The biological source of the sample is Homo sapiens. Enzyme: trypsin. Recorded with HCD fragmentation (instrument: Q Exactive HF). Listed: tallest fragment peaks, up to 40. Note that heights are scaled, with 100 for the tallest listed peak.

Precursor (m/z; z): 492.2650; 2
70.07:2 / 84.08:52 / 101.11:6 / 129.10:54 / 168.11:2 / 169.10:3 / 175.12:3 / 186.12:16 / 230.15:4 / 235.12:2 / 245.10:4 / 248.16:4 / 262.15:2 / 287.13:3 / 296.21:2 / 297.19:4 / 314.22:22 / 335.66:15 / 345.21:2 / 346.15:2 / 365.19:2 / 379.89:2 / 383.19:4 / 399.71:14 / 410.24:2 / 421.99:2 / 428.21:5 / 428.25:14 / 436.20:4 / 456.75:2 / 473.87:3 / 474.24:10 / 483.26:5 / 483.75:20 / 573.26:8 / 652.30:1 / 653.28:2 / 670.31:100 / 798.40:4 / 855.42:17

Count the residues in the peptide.
8 residues.

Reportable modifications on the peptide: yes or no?
Yes. To report: propionamide on C6.

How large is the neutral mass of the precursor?
Mass (neutral) 982.515 Da, computed as (m/z − 1.00728) × 2.

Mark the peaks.
175.12 y1 +R, 262.15 y2 +S, 436.20 y3 +C(pam), 573.26 y4 +H, 287.13 y4^2, 670.31 y5 +P, 335.66 y5^2, 798.40 y6 +K, 399.71 y6^2, 855.42 y7 +G, 186.12 b2 +KG, 314.22 b3 +K, 652.30 y5-H2O, 653.28 y5-NH3, 168.11 b2-H2O, 169.10 b2-NH3, 296.21 b3-H2O, 297.19 b3-NH3, 101.11 a1, 483.26 precursor-H2O^2, 483.75 precursor-NH3^2, 235.12 internal PH, 70.07 immonium P, 84.08 immonium K-NH3

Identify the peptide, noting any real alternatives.
1. KGKPHC(pam)SR (prob. 90%)